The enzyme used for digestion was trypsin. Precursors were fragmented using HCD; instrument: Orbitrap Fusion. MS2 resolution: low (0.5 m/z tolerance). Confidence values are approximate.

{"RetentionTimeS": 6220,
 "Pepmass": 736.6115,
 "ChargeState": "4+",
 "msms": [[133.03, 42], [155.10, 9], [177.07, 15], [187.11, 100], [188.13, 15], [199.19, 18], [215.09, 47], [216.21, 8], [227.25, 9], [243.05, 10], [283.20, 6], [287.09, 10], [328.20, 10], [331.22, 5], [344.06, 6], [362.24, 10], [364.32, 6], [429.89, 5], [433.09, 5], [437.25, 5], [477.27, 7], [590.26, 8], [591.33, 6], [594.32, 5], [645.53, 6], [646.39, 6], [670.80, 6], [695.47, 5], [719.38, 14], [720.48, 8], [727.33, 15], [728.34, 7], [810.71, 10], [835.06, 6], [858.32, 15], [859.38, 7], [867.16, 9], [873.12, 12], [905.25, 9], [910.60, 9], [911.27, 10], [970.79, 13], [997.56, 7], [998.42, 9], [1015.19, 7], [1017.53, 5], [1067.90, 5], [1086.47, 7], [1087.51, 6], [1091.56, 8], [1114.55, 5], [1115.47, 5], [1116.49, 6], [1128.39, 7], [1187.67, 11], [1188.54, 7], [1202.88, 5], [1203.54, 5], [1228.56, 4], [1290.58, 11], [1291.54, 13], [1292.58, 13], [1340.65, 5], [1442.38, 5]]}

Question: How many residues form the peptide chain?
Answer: 26 residues in total.

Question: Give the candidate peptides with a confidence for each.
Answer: TLLIVSHDQGFLDDVCTDIMHLDSQK - confident, 99%

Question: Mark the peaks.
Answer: a(2) at 187.11 | b(2) at 215.09 | b(3) at 328.20 | y(3) at 362.24 | y(6) 2+ at 364.32 | y(7) 2+ at 429.89 | y(4) at 477.27 | y(5) at 590.26 | y(10) 2+ at 594.32 | y(12) 2+ at 695.47 | y(6) at 727.33 | y(6) isotope at 728.34 | y(14) 2+ at 810.71 | y(22) 3+ at 835.06 | y(7) at 858.32 | y(7) isotope at 859.38 | y(15) 2+ at 867.16 | y(24) 3+ at 910.60 | y(9) at 1086.47 | y(9) isotope at 1087.51 | y(10) at 1187.67 | y(10) isotope at 1188.54 | y(11) at 1290.58 | b(23) 2+ at 1291.54

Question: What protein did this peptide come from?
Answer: ATP-binding cassette sub-family F member 1 (abcf1.L, Q66J73), residues 541 to 566 (shared; other genes: 1).

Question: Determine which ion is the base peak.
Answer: m/z: 187.11 | Ion: a(2) | Description: the first 2 residues (TL), charge 1+, minus CO

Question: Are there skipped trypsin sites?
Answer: No.

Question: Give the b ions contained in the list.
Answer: b2, b3 and b23.